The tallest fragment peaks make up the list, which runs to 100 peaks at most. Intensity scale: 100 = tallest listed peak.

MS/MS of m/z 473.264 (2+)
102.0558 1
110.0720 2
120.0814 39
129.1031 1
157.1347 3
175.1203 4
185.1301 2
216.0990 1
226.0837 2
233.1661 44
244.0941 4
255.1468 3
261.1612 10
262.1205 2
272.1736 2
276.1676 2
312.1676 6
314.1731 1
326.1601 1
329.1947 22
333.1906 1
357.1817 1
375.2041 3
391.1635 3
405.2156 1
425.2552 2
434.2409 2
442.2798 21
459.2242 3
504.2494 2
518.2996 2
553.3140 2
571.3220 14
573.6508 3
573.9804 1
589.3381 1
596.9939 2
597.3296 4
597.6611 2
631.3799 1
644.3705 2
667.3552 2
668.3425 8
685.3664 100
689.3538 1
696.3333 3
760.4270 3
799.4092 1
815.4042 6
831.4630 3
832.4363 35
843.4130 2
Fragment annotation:
175.1203: y_1
272.1736: y_2
329.1947: y_3
442.2798: y_4
571.3220: y_5
685.3664: y_6
832.4363: y_7
261.1612: b_2
375.2041: b_3
504.2494: b_4
255.1468: y_2-NH3
312.1676: y_3-NH3
425.2552: y_4-NH3
553.3140: y_5-H2O
667.3552: y_6-H2O
668.3425: y_6-NH3
815.4042: y_7-NH3
233.1661: a_2
216.0990: int(NE-CO)
226.0837: int(NE-H2O)
244.0941: int(NE)
262.1205: int(FN)
357.1817: int(NEI)
391.1635: int(FNE)
102.0558: imm(E)
120.0814: imm(F)
Best hit: LFNEIGPR
ID confidence: almost certain, 99%
Calculated monoisotopic mass: 944.5080 Da; Explained intensity: 87%; Backbone bonds with an ion: 7 of 7; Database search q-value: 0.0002; From protein: Large ribosomal subunit protein bL17 (rplQ, A0A4P6HNR9); Residues: 79-86; Order not fixed by the main ion series: none

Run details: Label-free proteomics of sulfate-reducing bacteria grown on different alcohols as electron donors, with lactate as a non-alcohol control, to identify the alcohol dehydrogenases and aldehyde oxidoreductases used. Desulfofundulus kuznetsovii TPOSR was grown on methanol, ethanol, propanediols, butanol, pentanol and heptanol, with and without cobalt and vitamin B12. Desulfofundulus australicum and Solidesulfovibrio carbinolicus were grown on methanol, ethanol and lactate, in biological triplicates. Sample details: material: cells; genotype: wild type; treatment: electron donor: ethanol; dose: 20 mM; medium: sulfate basal medium with cobalt and vitamin B12; time: mid-exponential phase. Enzyme: trypsin. Recorded with HCD fragmentation (instrument: Orbitrap Exploris 480).